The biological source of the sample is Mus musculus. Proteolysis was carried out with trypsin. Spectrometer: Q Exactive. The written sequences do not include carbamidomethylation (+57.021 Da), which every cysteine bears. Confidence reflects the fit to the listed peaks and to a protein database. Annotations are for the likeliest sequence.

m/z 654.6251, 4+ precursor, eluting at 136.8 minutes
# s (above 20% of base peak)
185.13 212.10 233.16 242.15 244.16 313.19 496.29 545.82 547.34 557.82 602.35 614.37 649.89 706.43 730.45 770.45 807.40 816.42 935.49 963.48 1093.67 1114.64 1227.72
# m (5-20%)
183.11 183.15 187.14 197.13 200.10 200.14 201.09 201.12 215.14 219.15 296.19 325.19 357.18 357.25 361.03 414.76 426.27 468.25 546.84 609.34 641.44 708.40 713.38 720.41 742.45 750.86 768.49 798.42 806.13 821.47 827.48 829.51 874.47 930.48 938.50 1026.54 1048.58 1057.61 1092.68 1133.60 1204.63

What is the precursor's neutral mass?
2614.471 Da, from (m/z − 1.00728) × 4.

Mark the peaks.
244.16 (y2) | 602.35 (y6) | 730.45 (y7) | 829.51 (y8) | 1057.61 (y10) | 1114.64 (y11) | 557.82 (y11(2+)) | 1227.72 (y12) | 614.37 (y12(2+)) | 649.89 (y13(2+)) | 706.43 (y14(2+)) | 770.45 (y16(2+)) | 201.09 (b2) | 816.42 (b8) | 963.48 (b9) | 1133.60 (b11) | 1204.63 (b12) | 798.42 (b8-H2O) | 935.49 (a9) | 183.11 (int LS-H2O) | 185.13 (int AI) | 187.14 (int TL-CO) | 197.13 (int TL-H2O) | 201.12 (int LS) | 215.14 (int TL) | 242.15 (int IGA) | 313.19 (int GAIA) | 357.18 (int AIGD)

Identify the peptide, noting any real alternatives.
AETARLSSFIGAIAIGDLVKSTLGPK
Confidence: confident

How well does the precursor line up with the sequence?
Compared with the calculated m/z (654.6246), the error amounts to +0.7 ppm.

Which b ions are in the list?
b2, b8, b9, b11 and b12.

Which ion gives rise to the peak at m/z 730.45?
m/z 730.45 is identified as y7, representing the last 7 residues (KSTLGPK), charge 1+.

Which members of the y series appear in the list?
y2, y6, y7, y8, y10, y11, y12, y13, y14 and y16.